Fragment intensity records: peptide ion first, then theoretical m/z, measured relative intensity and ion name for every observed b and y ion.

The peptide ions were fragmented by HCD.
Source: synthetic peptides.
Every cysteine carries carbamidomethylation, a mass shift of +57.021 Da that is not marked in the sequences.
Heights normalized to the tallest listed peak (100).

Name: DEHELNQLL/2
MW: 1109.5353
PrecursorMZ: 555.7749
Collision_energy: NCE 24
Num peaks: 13
132.102 13 y1+
245.186 19 y2+
369.656 6 b6++
373.245 2 y3+
382.136 1 b3+
433.686 64 b7++
487.287 1 y4+
490.228 27 b8++
511.178 3 b4+
624.262 8 b5+
738.305 12 b6+
866.364 100 b7+
979.448 17 b8+

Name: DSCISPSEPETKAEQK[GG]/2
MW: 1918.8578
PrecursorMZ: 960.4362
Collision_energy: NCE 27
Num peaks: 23
203.066 2 b2+
261.156 20 y1+
363.097 39 b3+
389.214 9 y2+
476.181 19 b4+
518.257 3 y3+
563.213 28 b5+
589.294 7 y4+
679.333 27 y11++
717.389 7 y5+
722.849 21 y12++
779.391 5 y13++
818.437 8 y6+
859.407 5 y14++
876.340 10 b8+
1044.532 71 y8+
1173.575 7 y9+
1260.607 9 y10+
1357.659 100 y11+
1402.615 5 b13+
1444.691 50 y12+
1531.658 8 b14+
1659.717 7 b15+

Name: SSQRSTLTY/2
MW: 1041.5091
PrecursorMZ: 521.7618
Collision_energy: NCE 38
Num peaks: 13
175.071 7 b2+
182.081 100 y1+
283.129 51 y2+
324.159 2 b6++
431.225 5 b8++
459.231 18 b4+
546.263 8 b5+
647.311 63 b6+
740.394 5 y6+
760.395 65 b7+
861.442 19 b8+
868.452 8 y7+
955.484 2 y8+

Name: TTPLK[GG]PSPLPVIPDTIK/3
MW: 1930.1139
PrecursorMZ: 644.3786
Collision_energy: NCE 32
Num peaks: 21
147.113 6 y1+
203.103 22 b2+
260.197 3 y2+
361.245 6 y3+
413.239 2 b4+
441.768 45 y8++
476.271 2 y4+
573.324 78 y5+
655.377 4 b5+
686.408 33 y6+
752.430 1 b6+
759.948 6 y13++
785.477 16 y7+
839.462 3 b7+
865.017 9 y15++
882.529 100 y8+
995.614 3 y9+
1049.599 5 b9+
1092.666 8 y10+
1179.698 1 y11+
1276.751 23 y12+

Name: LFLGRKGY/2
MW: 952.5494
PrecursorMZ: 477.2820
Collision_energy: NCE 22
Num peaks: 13
182.081 19 y1+
239.103 3 y2+
261.160 48 b2+
347.206 37 y6++
358.234 1 b6++
367.198 2 y3+
374.244 4 b3+
386.745 5 b7++
420.740 50 y7++
580.320 36 y5+
693.404 100 y6+
715.461 4 b6+
840.473 15 y7+

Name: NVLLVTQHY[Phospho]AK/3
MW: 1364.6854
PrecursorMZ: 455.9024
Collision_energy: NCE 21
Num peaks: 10
214.119 13 b2+
327.203 3 b3+
414.176 5 y6++
463.710 11 y7++
520.252 22 y8++
576.794 100 y9++
598.238 1 y4+
626.328 3 y10++
827.345 4 y6+
926.413 2 y7+

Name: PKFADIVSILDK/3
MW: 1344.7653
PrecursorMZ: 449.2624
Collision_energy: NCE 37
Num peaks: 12
147.113 45 y1+
226.155 23 b2+
262.140 100 y2+
280.147 10 b5++
336.689 3 b6++
373.223 10 b3+
375.224 83 y3+
488.308 12 y4+
559.287 37 b5+
575.340 56 y5+
672.372 27 b6+
674.408 9 y6+

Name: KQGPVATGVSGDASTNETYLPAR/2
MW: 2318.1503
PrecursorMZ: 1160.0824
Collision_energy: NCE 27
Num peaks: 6
343.209 40 y3+
1096.035 20 y22++
1097.559 20 b12+
1151.569 100 y10+
1222.606 40 y11+
1481.687 20 y14+

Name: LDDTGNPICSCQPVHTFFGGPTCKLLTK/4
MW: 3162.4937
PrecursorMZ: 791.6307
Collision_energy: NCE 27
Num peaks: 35
147.113 3 y1+
229.118 13 b2+
248.160 3 y2+
344.145 12 b3+
361.245 2 y3+
445.193 8 b4+
480.781 3 y8++
502.214 5 b5+
537.802 2 y10++
601.659 3 y16+++
616.257 23 b6+
697.689 2 y18+++
713.310 3 b7+
726.699 5 y19+++
735.395 5 y13++
780.043 17 y20+++
803.924 8 y14++
817.738 5 y21+++
826.394 3 b8+
850.089 100 y22+++
888.103 8 y23+++
901.985 18 y16++
907.110 7 y24+++
940.793 5 y25+++
960.555 2 y8+
966.014 2 y17++
979.135 7 y26+++
1017.477 3 y27+++
1046.029 7 y18++
1074.598 5 y10+
1089.545 13 y19++
1169.561 28 y20++
1221.666 3 y11+
1226.103 3 y21++
1274.629 10 y22++

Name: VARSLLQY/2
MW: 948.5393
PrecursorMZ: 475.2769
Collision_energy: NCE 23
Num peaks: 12
171.113 2 b2+
182.081 79 y1+
310.140 12 y2+
320.711 7 b6++
327.214 2 b3+
384.740 41 b7++
423.224 1 y3+
527.330 15 b5+
640.414 53 b6+
768.473 100 b7+
779.441 4 y6+
850.478 2 y7+